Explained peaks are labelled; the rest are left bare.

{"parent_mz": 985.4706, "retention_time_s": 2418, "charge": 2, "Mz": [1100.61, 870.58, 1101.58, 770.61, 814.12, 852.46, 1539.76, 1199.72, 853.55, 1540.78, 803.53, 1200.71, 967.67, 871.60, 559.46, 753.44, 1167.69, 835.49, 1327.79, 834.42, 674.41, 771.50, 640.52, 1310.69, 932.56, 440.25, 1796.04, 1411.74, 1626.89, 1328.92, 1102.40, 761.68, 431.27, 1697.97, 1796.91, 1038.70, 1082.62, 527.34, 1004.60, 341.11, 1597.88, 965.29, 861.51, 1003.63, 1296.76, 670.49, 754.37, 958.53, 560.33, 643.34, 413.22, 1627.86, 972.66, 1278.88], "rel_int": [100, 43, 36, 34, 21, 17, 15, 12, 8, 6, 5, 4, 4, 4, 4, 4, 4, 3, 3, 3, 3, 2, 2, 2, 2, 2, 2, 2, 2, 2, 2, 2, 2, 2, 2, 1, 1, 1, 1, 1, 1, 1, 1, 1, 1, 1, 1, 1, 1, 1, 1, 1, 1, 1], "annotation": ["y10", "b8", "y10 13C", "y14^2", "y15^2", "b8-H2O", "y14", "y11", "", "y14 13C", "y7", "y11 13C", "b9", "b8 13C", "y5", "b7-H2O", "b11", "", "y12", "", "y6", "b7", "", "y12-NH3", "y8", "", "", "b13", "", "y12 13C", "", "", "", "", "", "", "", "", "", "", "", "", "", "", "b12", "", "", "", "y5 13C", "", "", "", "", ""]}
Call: TELSPDQVPAEEDGEVVR (99%)
PTMs: none | Elemental formula: C82H132N22O34 | Monoisotopic mass: 1968.9276 Da | Precursor mass error: -0.5 ppm | Share of listed intensity explained: 87% | Bond coverage: 10 of 17 | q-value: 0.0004 | Order not fixed by the main ion series: T1-L3, P5-D6, G14-R18

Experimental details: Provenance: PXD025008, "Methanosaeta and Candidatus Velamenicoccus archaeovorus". Experimental condition: run type: fraction series; organism: Methanosaeta and Candidatus Velamenicoccus archaeovorus (enrichment culture); material: cells; medium: methanogenic medium with limonene as carbon source; fraction: gel slice 01. Proteolysis: trypsin. Fragmentation was carried out by CID, with LTQ Orbitrap Velos as the instrument. Fragments were measured at unit resolution, so match them within 0.5 m/z.